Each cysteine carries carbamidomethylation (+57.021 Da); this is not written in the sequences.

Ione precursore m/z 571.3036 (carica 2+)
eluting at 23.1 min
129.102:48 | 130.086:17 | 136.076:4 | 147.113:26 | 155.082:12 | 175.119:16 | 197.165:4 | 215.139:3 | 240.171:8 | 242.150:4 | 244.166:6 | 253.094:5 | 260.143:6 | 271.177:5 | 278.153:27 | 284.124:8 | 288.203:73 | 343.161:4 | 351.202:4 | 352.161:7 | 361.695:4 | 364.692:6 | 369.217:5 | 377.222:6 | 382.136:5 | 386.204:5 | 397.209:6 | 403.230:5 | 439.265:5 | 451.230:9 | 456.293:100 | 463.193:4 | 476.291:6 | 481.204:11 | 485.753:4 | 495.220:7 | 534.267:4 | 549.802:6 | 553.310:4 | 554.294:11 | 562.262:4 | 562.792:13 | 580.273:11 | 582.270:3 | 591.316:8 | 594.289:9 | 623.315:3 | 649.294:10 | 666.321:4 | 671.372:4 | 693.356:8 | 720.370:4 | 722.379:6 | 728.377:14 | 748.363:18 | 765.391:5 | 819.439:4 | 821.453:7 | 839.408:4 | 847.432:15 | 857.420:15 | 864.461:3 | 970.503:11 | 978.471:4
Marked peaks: [(129.10, "y1-H2O"), (130.09, "y1-NH3"), (147.11, "y1"), (260.14, "y2-H2O"), (278.15, "y2"), (352.16, "internal-HDV"), (364.69, "y6++"), (377.22, "y3"), (382.14, "internal-EHD"), (397.21, "b3-NH3"), (451.23, "internal-HDVV"), (476.29, "y4"), (481.20, "internal-EHDV"), (485.75, "y8++"), (495.22, "internal-IEHD"), (534.27, "b4-NH3"), (562.79, "precursor-NH3++"), (591.32, "y5"), (649.29, "b5-NH3"), (666.32, "b5"), (728.38, "y6"), (748.36, "b6-NH3"), (765.39, "b6"), (839.41, "y7-H2O"), (847.43, "b7-NH3"), (857.42, "y7"), (864.46, "b7"), (970.50, "y8"), (978.47, "b8-NH3")]
Possible peptides:
1. [+43.0058]-KIEHDVVMK (confidence 99%)
Mods: carbamylation on the N-terminus; Precursor error: -3.0 ppm; Share of listed intensity explained: 46%; Bond coverage: 8 of 8; Observed mass: 1140.593 Da; Residues whose order the peaks leave open: none

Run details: The sample originates from Homo sapiens. Conditions of this sample: clinical group: histologically normal; time: adult; material: CD4+ T cells; extract: basic reversed-phase peptide fractionation; method: basic reversed-phase fractionation, LTQ Orbitrap Elite; fraction: 22. Cleavage enzyme: trypsin. Frag. method: HCD.